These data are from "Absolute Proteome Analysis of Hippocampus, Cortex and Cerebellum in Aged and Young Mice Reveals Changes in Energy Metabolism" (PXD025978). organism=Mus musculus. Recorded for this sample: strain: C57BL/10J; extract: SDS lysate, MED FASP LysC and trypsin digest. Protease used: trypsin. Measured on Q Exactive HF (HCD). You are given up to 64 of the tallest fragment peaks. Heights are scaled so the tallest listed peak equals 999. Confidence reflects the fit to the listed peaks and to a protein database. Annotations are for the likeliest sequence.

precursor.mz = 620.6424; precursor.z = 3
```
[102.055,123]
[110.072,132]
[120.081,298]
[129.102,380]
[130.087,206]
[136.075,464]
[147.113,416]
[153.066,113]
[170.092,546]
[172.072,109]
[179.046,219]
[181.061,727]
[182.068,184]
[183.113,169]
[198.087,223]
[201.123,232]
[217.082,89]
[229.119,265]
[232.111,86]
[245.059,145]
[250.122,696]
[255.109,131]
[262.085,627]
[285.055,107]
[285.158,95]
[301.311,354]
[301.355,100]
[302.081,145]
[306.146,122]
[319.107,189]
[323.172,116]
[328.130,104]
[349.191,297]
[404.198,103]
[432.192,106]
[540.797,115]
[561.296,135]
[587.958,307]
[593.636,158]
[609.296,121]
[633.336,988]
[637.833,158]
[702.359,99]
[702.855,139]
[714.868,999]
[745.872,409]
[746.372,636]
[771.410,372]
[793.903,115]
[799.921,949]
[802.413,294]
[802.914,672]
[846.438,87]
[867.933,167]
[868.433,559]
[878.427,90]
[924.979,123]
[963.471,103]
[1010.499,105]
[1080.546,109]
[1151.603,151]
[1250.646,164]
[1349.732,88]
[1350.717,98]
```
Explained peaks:
714.868: y_13^2
633.336: y_12^2
799.921: y_15^2
250.122: y_2
262.085: b_2
136.075: imm Y
147.113: y_1
129.102: y_1-H2O
771.410: y_14^2
120.081: imm F
349.191: y_3
201.123: int(TV)
198.087: b_2-CH4SO
130.087: y_1-NH3
319.107: b_3
183.113: int(TV-H2O)
302.081: b_3-NH3
245.059: b_2-NH3
255.109: b_3-CH4SO
102.055: imm E
432.192: b_4
404.198: a_4
232.111: y_2-H2O
Call: NM(+15.99)GLYGERVGAFTVVCK
Probability correct: 0.90
Mods: oxidation on M2 | Precursor error: -0.9 ppm | Explained intensity: 49% | Cleavages seen: 7 of 16 | Protein: Aspartate aminotransferase, mitochondrial (Got2, P05202) | Location: 280-296 | Residues the ladder does not order: N1-M2, G6-V14